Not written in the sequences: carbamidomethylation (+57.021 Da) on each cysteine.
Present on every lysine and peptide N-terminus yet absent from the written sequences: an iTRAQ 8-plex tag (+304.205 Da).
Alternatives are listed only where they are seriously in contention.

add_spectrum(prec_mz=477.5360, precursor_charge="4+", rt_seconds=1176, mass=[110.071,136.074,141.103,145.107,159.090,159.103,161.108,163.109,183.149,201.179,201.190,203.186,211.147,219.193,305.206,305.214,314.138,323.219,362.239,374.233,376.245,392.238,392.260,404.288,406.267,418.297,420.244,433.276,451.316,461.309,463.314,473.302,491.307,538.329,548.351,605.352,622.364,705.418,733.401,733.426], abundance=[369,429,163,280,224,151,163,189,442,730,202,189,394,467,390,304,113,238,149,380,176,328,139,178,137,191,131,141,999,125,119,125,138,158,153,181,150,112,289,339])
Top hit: SVGGQPIVIDSVK
Probability correct: 0.99
Mods: only the fixed ones
Elemental formula: C71[13C]14H147N21[15N]2O25
Calculated mass: 1906.1349 Da
Precursor error: -10.5 ppm
Share of listed intensity explained: 27%
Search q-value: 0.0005
Protein: glutamate-1-semialdehyde 2,1-aminomutase (Ahy_A03g016588, A0A445E3R9)
Taxon: Arachis hypogaea
Precursor neutral mass: 1906.115 Da
Order not shown by the fragments: P6-V8, I9-V12
Assigned peaks:
- 305.214: cleaved tag
- 392.238: b1
- 433.276: y5²⁺
- 451.316: y1
- 463.314: a2
- 473.302: b2-H2O
- 491.307: b2
- 605.352: b4
- 705.418: a5
- 733.426: b5

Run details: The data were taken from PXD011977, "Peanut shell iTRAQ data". Sampled organism(s): Arachis hypogaea. Conditions of this sample: run type: fraction series; material: shell; extract: high-pH reversed-phase peptide fraction; itraq channels: mixed treatment conditions. The protein sample was treated with trypsin for digestion. Spectrometer: TripleTOF 5600.